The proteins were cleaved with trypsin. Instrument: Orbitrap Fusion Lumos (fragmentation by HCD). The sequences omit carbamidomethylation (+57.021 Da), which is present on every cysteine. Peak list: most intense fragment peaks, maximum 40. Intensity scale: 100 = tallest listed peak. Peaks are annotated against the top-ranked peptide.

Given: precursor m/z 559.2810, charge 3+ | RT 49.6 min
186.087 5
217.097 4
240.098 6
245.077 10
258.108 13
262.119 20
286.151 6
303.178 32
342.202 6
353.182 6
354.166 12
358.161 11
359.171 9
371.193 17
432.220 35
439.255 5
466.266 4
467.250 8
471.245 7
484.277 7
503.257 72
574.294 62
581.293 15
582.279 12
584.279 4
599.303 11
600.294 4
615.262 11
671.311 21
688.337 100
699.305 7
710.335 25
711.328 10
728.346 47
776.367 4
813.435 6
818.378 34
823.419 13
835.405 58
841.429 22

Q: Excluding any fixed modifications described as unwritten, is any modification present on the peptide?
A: No modification to report.

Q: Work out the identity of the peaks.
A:
- internal NA, 186.087
- b2-H2O, 240.098
- internal DE, 245.077
- b2, 258.108
- internal FN, 262.119
- y2-NH3, 286.151
- y2, 303.178
- internal LLD, 342.202
- b3-H2O, 353.182
- b3-NH3, 354.166
- internal LDE, 358.161
- b3, 371.193
- y3, 432.220
- b4-H2O, 466.266
- b4-NH3, 467.250
- internal ELLD, 471.245
- b4, 484.277
- y4, 503.257
- y5, 574.294
- b5-H2O, 581.293
- b5-NH3, 582.279
- b5, 599.303
- y6-NH3, 671.311
- y6, 688.337
- b6-H2O, 710.335
- b6, 728.346
- a7, 813.435
- y7-NH3, 818.378
- b7-H2O, 823.419
- y7, 835.405
- b7, 841.429

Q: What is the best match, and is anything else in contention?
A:
- QELLDEIFNAAEQR 0.99